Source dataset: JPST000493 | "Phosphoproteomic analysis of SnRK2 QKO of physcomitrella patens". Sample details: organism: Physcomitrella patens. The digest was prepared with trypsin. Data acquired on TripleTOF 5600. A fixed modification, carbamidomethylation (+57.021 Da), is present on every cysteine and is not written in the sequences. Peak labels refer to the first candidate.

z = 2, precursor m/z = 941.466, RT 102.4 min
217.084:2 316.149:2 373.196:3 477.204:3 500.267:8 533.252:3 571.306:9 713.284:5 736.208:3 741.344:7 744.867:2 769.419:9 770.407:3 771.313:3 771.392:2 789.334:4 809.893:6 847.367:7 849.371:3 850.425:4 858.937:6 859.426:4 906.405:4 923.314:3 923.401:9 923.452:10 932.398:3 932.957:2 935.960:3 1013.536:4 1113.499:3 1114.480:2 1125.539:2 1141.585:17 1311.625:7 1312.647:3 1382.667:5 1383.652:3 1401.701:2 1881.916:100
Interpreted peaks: y6 at 741.344 | y11 at 1311.625 | y12 +A at 1382.667 | b4 at 500.267 | b5 +A at 571.306 | b7 +PT at 769.419 | b9 +PF at 1013.536 | b10 +Q at 1141.585 | b12 +PY at 1401.701 | b13^2 +S at 744.867 | b15^2 +EV at 858.937 | b15-NH3^2 at 850.425 | precursor-NH3^2 at 932.957 | precursor at 1881.916 | internal SEV at 316.149
Ranking:
  KEEIAPTPFQPYSEVF (0.99)
Molecular formula: C89H128N18O27 | Bond coverage: 8 of 15 | Observed mass: 1880.917 Da | Residues the ladder does not order: K1-I4, P6-T7, P8-F9, P11-Y12, E14-V15